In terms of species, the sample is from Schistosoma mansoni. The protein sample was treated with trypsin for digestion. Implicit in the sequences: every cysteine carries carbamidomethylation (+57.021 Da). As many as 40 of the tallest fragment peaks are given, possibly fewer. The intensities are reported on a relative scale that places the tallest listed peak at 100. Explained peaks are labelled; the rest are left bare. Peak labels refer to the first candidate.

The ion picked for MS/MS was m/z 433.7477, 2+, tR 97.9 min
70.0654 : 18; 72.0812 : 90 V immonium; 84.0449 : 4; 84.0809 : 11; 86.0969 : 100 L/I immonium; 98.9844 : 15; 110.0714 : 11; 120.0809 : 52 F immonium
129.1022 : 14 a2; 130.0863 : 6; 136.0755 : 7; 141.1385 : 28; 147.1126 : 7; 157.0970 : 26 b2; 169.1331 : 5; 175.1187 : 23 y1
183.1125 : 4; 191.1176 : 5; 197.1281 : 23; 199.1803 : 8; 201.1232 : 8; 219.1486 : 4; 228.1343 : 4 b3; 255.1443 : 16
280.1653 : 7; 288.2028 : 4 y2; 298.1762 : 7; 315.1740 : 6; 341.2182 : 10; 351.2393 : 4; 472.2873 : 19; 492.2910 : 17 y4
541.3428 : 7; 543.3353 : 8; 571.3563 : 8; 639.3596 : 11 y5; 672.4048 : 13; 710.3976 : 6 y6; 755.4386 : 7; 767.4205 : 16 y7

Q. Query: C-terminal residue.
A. The residue is arginine (R).

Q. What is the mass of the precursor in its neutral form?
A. Using (m/z − 1.00728) × 2, the mass is 865.481 Da.

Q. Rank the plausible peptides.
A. VGAFGFLR
How sure: 0.99
Could also be: n/a